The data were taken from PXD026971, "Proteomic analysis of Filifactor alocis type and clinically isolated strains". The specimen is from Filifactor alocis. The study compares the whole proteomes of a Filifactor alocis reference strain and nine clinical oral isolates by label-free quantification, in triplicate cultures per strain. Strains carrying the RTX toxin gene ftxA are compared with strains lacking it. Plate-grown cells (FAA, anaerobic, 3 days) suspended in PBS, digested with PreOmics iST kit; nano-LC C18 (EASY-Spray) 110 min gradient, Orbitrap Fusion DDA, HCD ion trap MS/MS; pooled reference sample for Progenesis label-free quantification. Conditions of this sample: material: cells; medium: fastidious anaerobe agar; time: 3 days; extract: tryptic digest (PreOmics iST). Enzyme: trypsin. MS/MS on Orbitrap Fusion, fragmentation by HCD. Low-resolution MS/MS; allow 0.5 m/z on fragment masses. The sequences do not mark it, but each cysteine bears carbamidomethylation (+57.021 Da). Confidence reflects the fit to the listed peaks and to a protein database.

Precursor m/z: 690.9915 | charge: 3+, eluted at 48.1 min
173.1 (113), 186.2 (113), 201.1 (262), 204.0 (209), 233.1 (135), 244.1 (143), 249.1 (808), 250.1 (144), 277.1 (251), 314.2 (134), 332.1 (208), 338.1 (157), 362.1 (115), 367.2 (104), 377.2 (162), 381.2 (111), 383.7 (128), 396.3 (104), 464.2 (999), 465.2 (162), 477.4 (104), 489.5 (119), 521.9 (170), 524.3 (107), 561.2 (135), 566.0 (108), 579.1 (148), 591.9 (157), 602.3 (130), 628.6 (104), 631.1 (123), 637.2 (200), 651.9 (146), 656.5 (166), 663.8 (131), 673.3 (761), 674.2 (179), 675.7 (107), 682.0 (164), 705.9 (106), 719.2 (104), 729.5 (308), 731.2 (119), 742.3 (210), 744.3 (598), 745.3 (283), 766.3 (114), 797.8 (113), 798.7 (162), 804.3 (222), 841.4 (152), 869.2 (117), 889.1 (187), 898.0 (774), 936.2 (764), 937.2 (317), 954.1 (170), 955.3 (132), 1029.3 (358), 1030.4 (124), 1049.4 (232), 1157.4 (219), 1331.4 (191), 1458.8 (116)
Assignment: YLLSHHYQGTEYDPYGK
Reliability: confident, 99%
Alternatives: none close
Mods: none | Calculated monoisotopic mass: 2069.9483 Da | Precursor error: +2.1 ppm | Matched intensity: 43% | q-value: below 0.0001 | Source protein: Dipeptidase (pepD, D6GQM1) | Position in protein: 312-328 | Residues the ladder does not order: Y1-L2, H6-Y7, G9-E11, Y12-D13, G16-K17
Assignments:
173.1 113 ?
186.2 113 ?
201.1 262 ?
204.0 209 y2
233.1 135 ?
244.1 143 ?
249.1 808 a2
250.1 144 ?
277.1 251 b2
314.2 134 ?
332.1 208 ?
338.1 157 ?
362.1 115 a3
367.2 104 y3
377.2 162 ?
381.2 111 ?
383.7 128 ?
396.3 104 ?
464.2 999 y4
465.2 162 y4 iso1
477.4 104 ?
489.5 119 ?
521.9 170 b8^2
524.3 107 ?
561.2 135 y5-H2O or y14^3
566.0 108 ?
579.1 148 y5 or y10^2
591.9 157 b10-H2O^2
602.3 130 ?
628.6 104 ?
631.1 123 ?
637.2 200 ?
651.9 146 y11-H2O^2
656.5 166 b11-H2O^2
663.8 131 ?
673.3 761 ?
674.2 179 ?
675.7 107 ?
682.0 164 ?
705.9 106 ?
719.2 104 ?
729.5 308 y12^2
731.2 119 ?
742.3 210 y6
744.3 598 ?
745.3 283 ?
766.3 114 ?
797.8 113 y13^2
798.7 162 ?
804.3 222 b13^2
841.4 152 y14^2
869.2 117 ?
889.1 187 ?
898.0 774 y15^2
936.2 764 ?
937.2 317 ?
954.1 170 ?
955.3 132 ?
1029.3 358 y9
1030.4 124 y9 iso1
1049.4 232 ?
1157.4 219 y10
1331.4 191 ?
1458.8 116 ?